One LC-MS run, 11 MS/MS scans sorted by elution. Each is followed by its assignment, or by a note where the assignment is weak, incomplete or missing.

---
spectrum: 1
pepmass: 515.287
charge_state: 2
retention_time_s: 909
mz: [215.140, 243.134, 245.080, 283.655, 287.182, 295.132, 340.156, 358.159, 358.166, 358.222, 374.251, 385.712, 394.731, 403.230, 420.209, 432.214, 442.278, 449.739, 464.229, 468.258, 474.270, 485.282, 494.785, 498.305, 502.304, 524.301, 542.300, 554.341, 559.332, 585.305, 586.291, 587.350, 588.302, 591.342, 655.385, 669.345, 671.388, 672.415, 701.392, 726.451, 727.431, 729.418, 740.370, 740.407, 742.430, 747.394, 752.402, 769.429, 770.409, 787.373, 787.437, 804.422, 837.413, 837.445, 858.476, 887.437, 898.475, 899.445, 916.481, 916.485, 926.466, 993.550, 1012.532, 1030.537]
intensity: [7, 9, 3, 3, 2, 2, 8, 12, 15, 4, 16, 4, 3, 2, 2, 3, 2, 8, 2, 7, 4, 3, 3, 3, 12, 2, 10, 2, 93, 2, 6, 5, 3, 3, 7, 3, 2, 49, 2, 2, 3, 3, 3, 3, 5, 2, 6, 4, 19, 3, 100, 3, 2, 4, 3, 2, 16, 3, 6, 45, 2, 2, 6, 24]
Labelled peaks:
374.25: y3+
502.30: y4+
559.33: y5+
672.42: y6+
787.44: y7+
916.49: y8+
243.13: b2+
358.16: b3+
485.28: y4-NH3+
542.30: y5-NH3+
655.39: y6-NH3+
769.43: y7-H2O+
770.41: y7-NH3+
385.71: y7-NH3++
898.48: y8-H2O+
449.74: y8-H2O++
837.45: b8-H2O+
215.14: a2+
Sequence: LEDLGQAKR
Estimated confidence: 0.99
Calculated monoisotopic mass: 1028.5615 Da
Cleavages seen: 6 of 8
Source protein: Chaperonin GroEL (groEL, P0A6F7)
Neutral mass: 1028.559 Da
Cleavage: one end was not made by the enzyme

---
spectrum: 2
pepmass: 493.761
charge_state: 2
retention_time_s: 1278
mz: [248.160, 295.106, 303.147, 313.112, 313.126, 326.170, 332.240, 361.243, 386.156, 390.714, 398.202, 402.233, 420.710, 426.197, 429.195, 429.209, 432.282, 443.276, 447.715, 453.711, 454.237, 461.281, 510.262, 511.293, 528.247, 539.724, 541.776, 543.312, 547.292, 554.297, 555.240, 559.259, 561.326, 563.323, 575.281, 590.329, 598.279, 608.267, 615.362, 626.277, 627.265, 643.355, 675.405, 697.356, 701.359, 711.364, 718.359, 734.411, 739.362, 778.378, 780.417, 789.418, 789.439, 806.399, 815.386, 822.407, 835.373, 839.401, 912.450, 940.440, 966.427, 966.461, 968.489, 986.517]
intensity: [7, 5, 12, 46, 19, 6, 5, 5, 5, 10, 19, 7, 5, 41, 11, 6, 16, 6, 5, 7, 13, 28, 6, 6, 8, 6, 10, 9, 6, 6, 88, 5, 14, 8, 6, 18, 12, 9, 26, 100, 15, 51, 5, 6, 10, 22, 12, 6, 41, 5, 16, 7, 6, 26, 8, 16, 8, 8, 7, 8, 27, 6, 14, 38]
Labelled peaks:
248.16: y2+
361.24: y3+
432.28: y4+
326.17: b3+
555.24: b5+
626.28: b6+
739.36: b7+
608.27: b6-H2O+
822.41: b8-H2O+
598.28: a6+
711.36: a7+
986.52: precursor+
Sequence: PEVNDAITK
Estimated confidence: 0.90
Calculated monoisotopic mass: 985.5080 Da
Cleavages seen: 4 of 8
Source protein: Protein YdgH (ydgH, P76177)
Neutral mass: 985.507 Da
Cleavage: one end was not made by the enzyme

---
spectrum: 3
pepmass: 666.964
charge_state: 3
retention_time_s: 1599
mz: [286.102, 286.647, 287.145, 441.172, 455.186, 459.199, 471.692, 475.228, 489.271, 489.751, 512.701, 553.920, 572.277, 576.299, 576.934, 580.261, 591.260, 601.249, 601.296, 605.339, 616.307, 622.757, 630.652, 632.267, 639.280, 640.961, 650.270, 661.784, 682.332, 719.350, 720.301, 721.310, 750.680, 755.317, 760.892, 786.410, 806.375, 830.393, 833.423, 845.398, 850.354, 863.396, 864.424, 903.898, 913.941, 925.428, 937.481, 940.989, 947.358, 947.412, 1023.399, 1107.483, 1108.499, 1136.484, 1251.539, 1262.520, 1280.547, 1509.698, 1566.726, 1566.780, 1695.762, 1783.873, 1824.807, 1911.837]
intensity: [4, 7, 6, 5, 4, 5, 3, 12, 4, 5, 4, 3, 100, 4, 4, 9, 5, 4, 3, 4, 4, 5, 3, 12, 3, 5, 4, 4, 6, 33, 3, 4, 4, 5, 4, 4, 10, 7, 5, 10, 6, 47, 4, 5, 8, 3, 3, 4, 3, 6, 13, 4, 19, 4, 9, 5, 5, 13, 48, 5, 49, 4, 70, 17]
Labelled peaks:
475.23: y4+
572.28: y5+
286.65: y5++
719.35: y6+
806.38: y7+
863.40: y8+
1509.70: y13+
1566.73: y14+
1695.76: y15+
1824.81: y16+
1911.84: y17+
1023.40: b9+
1136.48: b10+
1280.55: b12+
845.40: y8-H2O+
947.41: y17-H2O++
286.10: b3-H2O+
1262.52: b12-H2O+
632.27: b12-NH3++
Sequence: SSEEGFRDDIGSFPNGER
Estimated confidence: 0.99
Calculated monoisotopic mass: 1997.8715 Da
Cleavages seen: 11 of 17
Source protein: Protease 7 (ompT, P58603)
Neutral mass: 1997.870 Da
Cleavage: one end was not made by the enzyme

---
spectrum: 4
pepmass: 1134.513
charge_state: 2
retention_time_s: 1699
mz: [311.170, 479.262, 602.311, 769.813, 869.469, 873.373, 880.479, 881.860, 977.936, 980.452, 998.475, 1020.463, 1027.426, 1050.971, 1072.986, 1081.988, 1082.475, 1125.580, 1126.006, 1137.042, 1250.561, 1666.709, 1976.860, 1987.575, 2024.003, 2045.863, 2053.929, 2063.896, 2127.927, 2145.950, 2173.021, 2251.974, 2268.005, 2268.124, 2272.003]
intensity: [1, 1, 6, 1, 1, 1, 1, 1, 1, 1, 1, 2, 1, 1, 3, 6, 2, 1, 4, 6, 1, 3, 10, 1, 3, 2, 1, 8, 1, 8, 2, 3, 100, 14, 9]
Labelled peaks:
602.31: y6+
1027.43: y19++
1666.71: b15+
1976.86: b18+
2063.90: b19+
1081.99: b20++
998.48: b9-NH3+
873.37: b16-H2O++
2045.86: b19-H2O+
2145.95: b20-NH3+
1072.99: b20-H2O++
1126.01: precursor-NH3++
2268.01: precursor+
311.17: internal-PNV
Sequence: TLLEGEESRM[+15.9949]SGEC[+57.0215]APNVSVS
Estimated confidence: 0.85
Calculated monoisotopic mass: 2267.0046 Da
Cleavages seen: 5 of 20
Source protein: Keratin, type II cytoskeletal 1 (KRT1, P04264)
Neutral mass: 2267.011 Da
Cleavage: one end was not made by the enzyme

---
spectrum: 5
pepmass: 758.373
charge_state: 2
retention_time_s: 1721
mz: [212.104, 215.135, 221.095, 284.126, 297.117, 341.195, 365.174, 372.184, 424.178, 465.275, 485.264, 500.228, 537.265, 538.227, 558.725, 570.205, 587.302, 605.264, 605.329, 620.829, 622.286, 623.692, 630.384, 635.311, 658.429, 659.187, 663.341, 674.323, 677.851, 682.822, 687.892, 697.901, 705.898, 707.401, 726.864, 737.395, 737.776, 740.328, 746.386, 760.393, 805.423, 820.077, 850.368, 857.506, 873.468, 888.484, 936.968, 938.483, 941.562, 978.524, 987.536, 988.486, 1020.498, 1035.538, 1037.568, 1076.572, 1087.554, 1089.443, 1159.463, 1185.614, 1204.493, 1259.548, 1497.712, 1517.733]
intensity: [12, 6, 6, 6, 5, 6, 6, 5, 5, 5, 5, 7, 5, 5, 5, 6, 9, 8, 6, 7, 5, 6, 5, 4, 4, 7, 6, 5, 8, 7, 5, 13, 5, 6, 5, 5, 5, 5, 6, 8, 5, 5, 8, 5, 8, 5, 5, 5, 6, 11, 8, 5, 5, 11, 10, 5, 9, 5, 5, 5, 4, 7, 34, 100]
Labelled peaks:
605.33: y5+
978.52: y8+
1035.54: y9+
538.23: b5+
635.31: y11-H2O++
Sequence: DLDHGPYISETLR
Estimated confidence: 0.65
Neutral mass: 1514.731 Da

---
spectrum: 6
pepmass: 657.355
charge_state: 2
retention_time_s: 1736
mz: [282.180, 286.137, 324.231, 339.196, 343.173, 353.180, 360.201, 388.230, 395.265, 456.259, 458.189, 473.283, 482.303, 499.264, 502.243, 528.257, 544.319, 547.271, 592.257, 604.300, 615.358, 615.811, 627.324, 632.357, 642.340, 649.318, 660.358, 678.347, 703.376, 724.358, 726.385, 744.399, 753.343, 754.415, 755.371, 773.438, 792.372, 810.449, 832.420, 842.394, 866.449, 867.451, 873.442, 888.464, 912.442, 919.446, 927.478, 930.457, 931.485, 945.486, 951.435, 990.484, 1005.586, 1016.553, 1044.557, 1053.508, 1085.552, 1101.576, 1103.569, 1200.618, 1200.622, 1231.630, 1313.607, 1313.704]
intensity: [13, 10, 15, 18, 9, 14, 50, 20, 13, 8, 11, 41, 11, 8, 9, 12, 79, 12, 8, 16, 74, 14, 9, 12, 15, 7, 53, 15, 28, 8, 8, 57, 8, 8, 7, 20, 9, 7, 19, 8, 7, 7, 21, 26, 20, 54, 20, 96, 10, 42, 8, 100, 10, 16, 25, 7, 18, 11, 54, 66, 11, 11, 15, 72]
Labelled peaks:
388.23: y3+
604.30: y5+
703.38: y6+
832.42: y7+
919.45: y8+
990.48: y9+
1103.57: y10+
1200.62: y11+
324.23: b3+
395.27: b4+
482.30: b5+
1085.55: y10-H2O+
1313.70: precursor+
282.18: internal-PIA
Sequence: LPIASEVTDVNR
Estimated confidence: 0.99
Calculated monoisotopic mass: 1312.6987 Da
Cleavages seen: 8 of 11
Source protein: Periplasmic oligopeptide-binding protein OppA (oppA, P23843)
Neutral mass: 1312.695 Da
Cleavage: one end was not made by the enzyme

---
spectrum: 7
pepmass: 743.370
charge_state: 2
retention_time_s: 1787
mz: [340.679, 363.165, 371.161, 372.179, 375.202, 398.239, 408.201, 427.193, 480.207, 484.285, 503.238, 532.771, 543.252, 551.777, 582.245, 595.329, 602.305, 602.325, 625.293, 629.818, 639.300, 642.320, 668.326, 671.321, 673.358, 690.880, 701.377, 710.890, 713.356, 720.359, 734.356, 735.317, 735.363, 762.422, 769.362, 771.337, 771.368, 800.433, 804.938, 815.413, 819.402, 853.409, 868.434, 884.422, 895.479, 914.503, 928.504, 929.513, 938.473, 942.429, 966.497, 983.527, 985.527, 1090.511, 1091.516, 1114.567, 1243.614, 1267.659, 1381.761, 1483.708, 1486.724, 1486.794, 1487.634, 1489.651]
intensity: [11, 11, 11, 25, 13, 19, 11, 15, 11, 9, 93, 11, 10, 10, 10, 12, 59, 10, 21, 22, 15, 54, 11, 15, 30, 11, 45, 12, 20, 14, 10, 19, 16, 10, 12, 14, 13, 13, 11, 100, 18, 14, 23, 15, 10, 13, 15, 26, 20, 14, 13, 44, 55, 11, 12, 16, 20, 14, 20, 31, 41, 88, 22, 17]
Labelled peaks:
503.24: y4+
602.31: y5+
701.38: y6+
815.41: y7+
928.50: y8+
985.53: y9+
1114.57: y10+
1243.61: y11+
372.18: b3+
671.32: b6+
884.42: b8+
734.36: precursor-H2O++
Sequence: LEEEGLNVVPC[+57.0215]AR
Estimated confidence: 0.99
Calculated monoisotopic mass: 1484.7293 Da
Cleavages seen: 8 of 12
Source protein: Formate-dependent phosphoribosylglycinamide formyltransferase (purT, Q8XCJ9)
Neutral mass: 1484.725 Da
Cleavage: one end was not made by the enzyme

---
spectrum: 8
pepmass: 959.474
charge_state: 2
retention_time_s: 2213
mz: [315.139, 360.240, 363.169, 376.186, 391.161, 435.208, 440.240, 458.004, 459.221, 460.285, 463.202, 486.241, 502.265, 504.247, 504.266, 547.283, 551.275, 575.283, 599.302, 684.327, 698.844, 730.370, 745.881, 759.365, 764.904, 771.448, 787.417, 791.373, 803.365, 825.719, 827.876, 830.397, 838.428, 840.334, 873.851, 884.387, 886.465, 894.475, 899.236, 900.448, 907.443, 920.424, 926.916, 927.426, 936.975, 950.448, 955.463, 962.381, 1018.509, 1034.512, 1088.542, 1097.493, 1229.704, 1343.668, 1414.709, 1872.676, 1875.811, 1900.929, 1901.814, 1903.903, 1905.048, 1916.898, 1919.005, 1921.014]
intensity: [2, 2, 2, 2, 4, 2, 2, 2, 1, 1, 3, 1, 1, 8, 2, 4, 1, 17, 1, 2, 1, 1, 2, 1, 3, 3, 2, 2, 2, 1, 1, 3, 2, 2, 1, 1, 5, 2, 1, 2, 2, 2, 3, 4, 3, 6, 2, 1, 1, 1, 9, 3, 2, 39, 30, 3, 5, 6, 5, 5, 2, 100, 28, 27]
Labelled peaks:
771.45: y7+
886.47: y8+
1088.54: y10+
1343.67: y13+
1414.71: y14+
391.16: b4+
504.25: b5+
575.28: b6+
759.37: b8+
830.40: b9+
698.84: y14-H2O++
486.24: b5-H2O+
363.17: a4+
547.28: a6+
376.19: internal-DFI
Sequence: GADFIAPSAAMDGQVQAIR
Estimated confidence: 0.90
Calculated monoisotopic mass: 1916.9414 Da
Cleavages seen: 7 of 18
Source protein: Delta-aminolevulinic acid dehydratase (hemB, P0ACB2)
Neutral mass: 1916.933 Da
Cleavage: one end was not made by the enzyme

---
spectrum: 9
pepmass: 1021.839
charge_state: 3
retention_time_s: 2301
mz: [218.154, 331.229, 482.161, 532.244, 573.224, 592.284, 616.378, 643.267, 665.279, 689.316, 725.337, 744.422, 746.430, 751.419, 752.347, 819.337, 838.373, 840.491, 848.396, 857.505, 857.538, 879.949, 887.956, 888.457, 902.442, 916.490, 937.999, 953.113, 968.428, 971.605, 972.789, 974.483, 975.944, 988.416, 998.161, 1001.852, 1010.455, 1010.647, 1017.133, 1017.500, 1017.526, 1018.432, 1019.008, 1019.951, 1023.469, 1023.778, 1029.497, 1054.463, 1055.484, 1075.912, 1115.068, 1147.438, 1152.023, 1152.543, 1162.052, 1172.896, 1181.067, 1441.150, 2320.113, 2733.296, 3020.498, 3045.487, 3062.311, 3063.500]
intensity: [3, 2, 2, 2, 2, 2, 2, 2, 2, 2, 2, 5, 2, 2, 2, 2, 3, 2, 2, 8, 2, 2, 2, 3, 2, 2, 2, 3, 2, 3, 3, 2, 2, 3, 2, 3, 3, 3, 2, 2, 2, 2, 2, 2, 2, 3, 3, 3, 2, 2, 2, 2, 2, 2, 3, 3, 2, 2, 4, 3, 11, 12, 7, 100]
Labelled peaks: none
Sequence: unidentified
Neutral mass: 3062.495 Da

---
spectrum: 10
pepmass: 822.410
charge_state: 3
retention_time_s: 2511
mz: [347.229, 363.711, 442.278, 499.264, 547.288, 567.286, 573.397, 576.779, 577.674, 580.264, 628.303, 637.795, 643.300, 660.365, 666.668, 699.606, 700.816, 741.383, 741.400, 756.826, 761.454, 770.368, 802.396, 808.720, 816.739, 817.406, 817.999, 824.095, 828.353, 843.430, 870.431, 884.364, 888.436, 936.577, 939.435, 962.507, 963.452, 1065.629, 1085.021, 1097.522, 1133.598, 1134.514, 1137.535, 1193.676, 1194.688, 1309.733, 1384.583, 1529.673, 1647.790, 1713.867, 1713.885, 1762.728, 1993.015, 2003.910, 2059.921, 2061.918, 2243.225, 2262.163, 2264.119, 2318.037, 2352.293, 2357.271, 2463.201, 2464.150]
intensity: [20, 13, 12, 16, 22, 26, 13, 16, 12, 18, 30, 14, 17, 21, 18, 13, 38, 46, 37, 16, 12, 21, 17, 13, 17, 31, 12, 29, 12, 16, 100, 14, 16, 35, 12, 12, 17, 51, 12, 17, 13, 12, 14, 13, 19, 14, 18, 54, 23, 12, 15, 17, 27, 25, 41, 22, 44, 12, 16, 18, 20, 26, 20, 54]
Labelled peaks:
347.23: y3+
573.40: y5+
936.58: y8+
1065.63: y9+
1193.68: y10+
499.26: b4+
628.30: b5+
741.38: b6+
870.43: b7+
700.82: b11++
1529.67: b12+
756.83: b12-NH3++
1762.73: b14-NH3+
816.74: precursor-NH3+++
Sequence: DVRQEIEC[+57.0215]QNQEYSLLLSIK
Estimated confidence: 0.90
Calculated monoisotopic mass: 2464.2268 Da
Cleavages seen: 9 of 19
Source protein: Keratin, type I cytoskeletal 9 (KRT9, P35527)
Neutral mass: 2464.208 Da
Cleavage: one end was not made by the enzyme

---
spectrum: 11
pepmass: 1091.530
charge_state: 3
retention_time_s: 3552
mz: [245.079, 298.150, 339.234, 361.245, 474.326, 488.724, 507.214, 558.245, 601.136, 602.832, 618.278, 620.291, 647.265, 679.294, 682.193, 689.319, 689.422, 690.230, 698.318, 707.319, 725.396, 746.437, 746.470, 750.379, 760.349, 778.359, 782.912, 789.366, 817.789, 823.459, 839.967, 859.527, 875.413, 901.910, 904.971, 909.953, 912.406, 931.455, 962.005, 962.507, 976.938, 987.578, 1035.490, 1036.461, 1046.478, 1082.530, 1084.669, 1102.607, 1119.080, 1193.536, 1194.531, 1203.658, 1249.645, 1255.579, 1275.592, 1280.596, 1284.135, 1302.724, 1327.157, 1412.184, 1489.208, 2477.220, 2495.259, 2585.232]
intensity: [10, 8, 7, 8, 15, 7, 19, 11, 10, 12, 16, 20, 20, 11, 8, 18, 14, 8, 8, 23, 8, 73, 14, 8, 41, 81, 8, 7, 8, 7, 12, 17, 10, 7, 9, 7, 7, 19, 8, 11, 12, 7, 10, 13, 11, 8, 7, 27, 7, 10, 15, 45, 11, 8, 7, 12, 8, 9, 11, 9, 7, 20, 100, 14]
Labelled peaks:
361.25: y3+
474.33: y4+
689.42: y6+
746.44: y7+
859.53: y8+
987.58: y9+
1102.61: y10+
1203.66: y11+
1302.72: y12+
725.40: y13++
782.91: y14++
2495.26: y22+
1327.16: y24++
507.21: b4+
620.29: b5+
707.32: b6+
778.36: b7+
875.41: b8+
1280.60: b11+
2477.22: y22-H2O+
689.32: b6-H2O+
760.35: b7-H2O+
618.28: internal-PYLED
Sequence: YVDELSAPYLEDAEIDFVTDQLGSQLTLK
Estimated confidence: 0.90
Calculated monoisotopic mass: 3271.6024 Da
Cleavages seen: 17 of 28
Source protein: Fe/S biogenesis protein NfuA (nfuA, P63022)
Neutral mass: 3271.568 Da
Cleavage: one end was not made by the enzyme

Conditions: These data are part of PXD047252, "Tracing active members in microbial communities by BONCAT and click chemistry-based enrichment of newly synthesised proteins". The study's record names Saccharomyces cerevisiae and Escherichia coli str. K-12 substr. W3110. Experimental condition: extract: newly synthesised protein eluate (amino acid-blocked streptavidin beads). Cleavage enzyme: trypsin. Acquisition instrument: Bruker Daltonics timsTOF series.